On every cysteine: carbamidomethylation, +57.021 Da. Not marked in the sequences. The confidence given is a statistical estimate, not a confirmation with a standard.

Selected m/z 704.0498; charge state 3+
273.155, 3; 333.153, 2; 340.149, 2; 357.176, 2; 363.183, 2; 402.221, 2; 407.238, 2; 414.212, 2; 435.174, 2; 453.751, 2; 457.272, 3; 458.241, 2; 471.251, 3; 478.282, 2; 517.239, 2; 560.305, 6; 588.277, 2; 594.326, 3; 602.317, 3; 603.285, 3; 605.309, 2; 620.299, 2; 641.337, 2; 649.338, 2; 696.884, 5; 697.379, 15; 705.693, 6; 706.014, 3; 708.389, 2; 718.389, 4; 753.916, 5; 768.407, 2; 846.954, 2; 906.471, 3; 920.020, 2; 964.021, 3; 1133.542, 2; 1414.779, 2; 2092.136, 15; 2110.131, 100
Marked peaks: 273.155 (b3), 363.183 (y3), 402.221 (b4-18), 407.238 (b8-18^2), 517.239 (b5-17), 588.277 (b6-17), 594.326 (b11^2), 605.309 (b6), 649.338 (b12-18^2), 696.884 (y12^2), 718.389 (b7), 906.471 (y8-17), 1414.779 (b13), 2110.131 (parent)
Leading candidate: GKSFNAILQDIQVHPVTDK (highly likely, 90%)
Mods: none
Elemental formula: C94H152N26O29
Precursor mass error: +2.7 ppm
Share of listed intensity explained: 59%
Cleavages seen: 6 of 18
Taxon: Flavobacterium johnsoniae
Neutral mass: 2109.128 Da
Residues the ladder does not order: G1-S3, F4-A6, L8-I11, Q12-V13, H14-V16, T17-K19

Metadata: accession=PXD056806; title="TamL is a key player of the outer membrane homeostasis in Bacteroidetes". Species of origin: Flavobacterium johnsoniae. Conditions of this sample: medium: CYE medium. Proteins were proteolysed with trypsin. The measurements were made on timsTOF Pro.